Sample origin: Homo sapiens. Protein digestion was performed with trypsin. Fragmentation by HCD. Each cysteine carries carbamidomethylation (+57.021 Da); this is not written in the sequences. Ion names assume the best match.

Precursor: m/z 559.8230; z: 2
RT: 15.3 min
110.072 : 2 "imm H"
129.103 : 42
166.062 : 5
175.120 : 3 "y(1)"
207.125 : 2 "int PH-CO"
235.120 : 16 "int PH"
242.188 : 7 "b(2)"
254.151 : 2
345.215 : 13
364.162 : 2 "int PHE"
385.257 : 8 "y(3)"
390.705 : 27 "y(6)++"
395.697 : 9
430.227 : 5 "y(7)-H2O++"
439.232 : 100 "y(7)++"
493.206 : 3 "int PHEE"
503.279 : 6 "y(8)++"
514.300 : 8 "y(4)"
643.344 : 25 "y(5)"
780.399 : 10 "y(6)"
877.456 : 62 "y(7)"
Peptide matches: {"LKPHEEPLR": "99%"}
Modified residues: none | Precursor error: +6.3 ppm | Share of listed intensity explained: 80% | Precursor neutral mass: 1117.631 Da | Order not fixed by the main ion series: P7-L8